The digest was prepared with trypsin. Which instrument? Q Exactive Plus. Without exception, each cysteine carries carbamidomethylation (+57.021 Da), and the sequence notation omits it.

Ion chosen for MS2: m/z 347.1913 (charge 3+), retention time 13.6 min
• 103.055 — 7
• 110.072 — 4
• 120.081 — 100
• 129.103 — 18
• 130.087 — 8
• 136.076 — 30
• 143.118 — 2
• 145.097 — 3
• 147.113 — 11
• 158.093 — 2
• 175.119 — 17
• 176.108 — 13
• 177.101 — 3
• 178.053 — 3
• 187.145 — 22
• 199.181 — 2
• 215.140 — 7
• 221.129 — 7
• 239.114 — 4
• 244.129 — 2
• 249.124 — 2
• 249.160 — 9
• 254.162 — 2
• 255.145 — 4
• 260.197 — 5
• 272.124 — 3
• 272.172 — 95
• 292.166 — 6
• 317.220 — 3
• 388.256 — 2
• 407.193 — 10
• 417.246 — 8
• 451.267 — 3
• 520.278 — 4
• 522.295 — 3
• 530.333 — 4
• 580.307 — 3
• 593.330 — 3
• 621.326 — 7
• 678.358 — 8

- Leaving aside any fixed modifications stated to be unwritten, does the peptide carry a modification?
  Negative.

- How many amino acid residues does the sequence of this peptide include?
  8 residues.

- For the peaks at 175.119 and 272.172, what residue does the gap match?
  The gap is 97.053, which matches proline (P), residue mass 97.053.

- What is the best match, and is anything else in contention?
  FTIYKDPR (confidence 0.98)

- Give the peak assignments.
  immonium F at 120.081 | immonium Y at 136.076 | y1-NH3 at 158.093 | y1 at 175.119 | TI-CO internal at 187.145 | TI internal at 215.140 | a2 at 221.129 | KD internal at 244.129 | b2 at 249.124 | y2-H2O at 254.162 | y2-NH3 at 255.145 | y2 at 272.172 | YK internal at 292.166 | YKD internal at 407.193 | IYKD internal at 520.278 | y5 at 678.358

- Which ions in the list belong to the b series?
  b2.

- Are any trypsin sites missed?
  Total missed: 1 (after K5).